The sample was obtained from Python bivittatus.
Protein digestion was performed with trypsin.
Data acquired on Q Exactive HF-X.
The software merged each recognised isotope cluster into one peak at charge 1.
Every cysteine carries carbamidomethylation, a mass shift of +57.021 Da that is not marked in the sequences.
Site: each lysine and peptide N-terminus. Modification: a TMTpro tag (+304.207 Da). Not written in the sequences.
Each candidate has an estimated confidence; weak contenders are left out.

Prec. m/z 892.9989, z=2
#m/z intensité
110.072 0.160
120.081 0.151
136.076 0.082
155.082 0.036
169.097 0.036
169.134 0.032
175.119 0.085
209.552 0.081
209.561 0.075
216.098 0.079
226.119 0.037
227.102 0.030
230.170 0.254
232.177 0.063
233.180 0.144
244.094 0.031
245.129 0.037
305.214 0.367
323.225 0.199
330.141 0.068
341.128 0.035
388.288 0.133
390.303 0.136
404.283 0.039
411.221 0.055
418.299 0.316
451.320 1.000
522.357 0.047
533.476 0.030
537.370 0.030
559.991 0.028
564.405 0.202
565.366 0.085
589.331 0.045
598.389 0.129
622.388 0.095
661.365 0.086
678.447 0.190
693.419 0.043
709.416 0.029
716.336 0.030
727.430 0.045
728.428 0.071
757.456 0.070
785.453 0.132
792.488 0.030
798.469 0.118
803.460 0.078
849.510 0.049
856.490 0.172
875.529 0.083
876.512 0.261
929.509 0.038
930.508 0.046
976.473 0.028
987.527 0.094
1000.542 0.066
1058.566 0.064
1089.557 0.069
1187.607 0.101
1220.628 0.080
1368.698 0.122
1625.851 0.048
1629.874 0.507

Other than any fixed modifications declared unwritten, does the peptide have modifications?
No, none to report.

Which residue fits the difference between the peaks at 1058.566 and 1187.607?
gap=129.041; residue=glutamate (E); residue mass=129.043

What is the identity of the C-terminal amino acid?
Lysine, i.e. K.

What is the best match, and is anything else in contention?
#1 LFGYAMAEFK	secure, 99%

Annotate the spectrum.
120.081 [immonium F] | 136.076 [immonium Y] | 305.214 [cleaved tag] | 390.303 [a(1)] | 418.299 [b(1)] | 451.320 [y(1)] | 537.370 [a(2)] | 565.366 [b(2)] | 598.389 [y(2)] | 622.388 [b(3)] | 709.416 [y(3)-18] | 727.430 [y(3)] | 757.456 [a(4)] | 785.453 [b(4)] | 798.469 [y(4)] | 856.490 [b(5)] | 929.509 [y(5)] | 987.527 [b(6)] | 1000.542 [y(6)] | 1058.566 [b(7)] | 1187.607 [b(8)] | 1220.628 [y(8)]

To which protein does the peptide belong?
Ribosome assembly factor mrt4 (MRTO4, A0A9F2RCC5), residues 163 to 172.

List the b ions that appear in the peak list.
b1, b2, b3, b4, b5, b6, b7 and b8.

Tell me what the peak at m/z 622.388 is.
What appears at m/z 622.388 is b(3), namely the first 3 residues (LFG), charge 1+.

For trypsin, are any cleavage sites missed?
Zero missed sites.